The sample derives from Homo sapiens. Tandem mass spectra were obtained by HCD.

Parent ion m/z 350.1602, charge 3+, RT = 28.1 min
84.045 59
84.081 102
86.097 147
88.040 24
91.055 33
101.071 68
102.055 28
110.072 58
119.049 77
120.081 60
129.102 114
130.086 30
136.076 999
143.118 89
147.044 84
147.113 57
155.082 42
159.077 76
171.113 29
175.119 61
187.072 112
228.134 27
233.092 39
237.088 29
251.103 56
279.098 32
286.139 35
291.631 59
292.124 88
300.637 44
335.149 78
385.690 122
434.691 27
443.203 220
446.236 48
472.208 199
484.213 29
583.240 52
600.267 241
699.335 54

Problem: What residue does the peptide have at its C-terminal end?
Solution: Arginine, symbol R.

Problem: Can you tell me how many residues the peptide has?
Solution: 8 residues in total.

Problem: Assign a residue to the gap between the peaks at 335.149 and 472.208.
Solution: Gap 137.059: histidine (H), residue mass 137.059.

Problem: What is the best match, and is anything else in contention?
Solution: YDAVQHC(cam)R (prob. 0.99)

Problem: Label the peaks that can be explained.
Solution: 84.05 Imm-Q-17 | 88.04 Imm-D | 101.07 Imm-Q | 110.07 Imm-H | 136.08 Imm-Y | 143.12 int AV-28 | 159.08 int DA-28 | 171.11 int AV | 175.12 y1 | 187.07 int DA | 228.13 int VQ | 251.10 a2 | 279.10 b2 | 286.14 int DAV | 292.12 y4-17^2 | 300.64 y4^2 | 335.15 y2 | 385.69 y6^2 | 434.69 y7-17^2 | 443.20 y7^2 | 472.21 y3 | 583.24 y4-17 | 600.27 y4 | 699.34 y5

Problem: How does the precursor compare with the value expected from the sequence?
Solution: The computed m/z is 350.1591; the error is therefore +3.0 ppm.